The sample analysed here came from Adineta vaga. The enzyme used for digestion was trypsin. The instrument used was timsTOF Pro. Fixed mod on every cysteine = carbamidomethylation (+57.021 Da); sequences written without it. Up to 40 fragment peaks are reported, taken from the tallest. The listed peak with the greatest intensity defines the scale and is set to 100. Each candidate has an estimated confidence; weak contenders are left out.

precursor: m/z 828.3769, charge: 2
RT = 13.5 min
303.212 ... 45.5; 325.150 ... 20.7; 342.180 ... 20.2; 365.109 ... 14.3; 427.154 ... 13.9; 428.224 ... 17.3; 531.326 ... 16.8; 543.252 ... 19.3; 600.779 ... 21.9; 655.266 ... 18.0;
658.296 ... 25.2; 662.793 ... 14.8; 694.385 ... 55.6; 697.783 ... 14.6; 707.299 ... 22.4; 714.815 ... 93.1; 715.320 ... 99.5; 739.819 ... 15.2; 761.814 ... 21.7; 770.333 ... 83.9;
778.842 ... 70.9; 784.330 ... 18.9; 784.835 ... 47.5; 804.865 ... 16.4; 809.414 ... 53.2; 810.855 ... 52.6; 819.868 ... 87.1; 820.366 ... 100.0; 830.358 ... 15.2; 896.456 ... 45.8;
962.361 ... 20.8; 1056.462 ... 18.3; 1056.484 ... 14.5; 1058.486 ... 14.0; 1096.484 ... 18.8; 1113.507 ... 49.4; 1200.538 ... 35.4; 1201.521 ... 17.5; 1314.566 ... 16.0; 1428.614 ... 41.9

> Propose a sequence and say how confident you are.
VQNNSGCSDYLDKR
Conf.: 0.99

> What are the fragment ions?
303.21 [y2] | 325.15 [b3-NH3] | 342.18 [b3] | 531.33 [y4] | 543.25 [b5] | 600.78 [y10^2] | 694.39 [y5] | 714.82 [y12^2] | 715.32 [y12^2 isotope] | 770.33 [y13-NH3^2] | 778.84 [y13^2] | 809.41 [y6] | 819.87 [p-NH3^2] | 820.37 [p-NH3^2 isotope] | 896.46 [y7] | 962.36 [b9] | 1056.48 [y8] | 1096.48 [y9-NH3] | 1113.51 [y9] | 1200.54 [y10] | 1314.57 [y11] | 1428.61 [y12]

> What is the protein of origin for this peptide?
Radical SAM core domain-containing protein (BJG266_LOCUS1921, A0A814EKD4, Adineta steineri), residues 354 to 367; it is shared, with other genes numbering 4.

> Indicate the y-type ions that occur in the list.
y2, y4, y5, y6, y7, y8, y9, y10, y11, y12 and y13.

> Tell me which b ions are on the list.
b3, b5 and b9.

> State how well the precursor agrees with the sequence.
Error in ppm: +1.4 (calculated m/z 828.3757).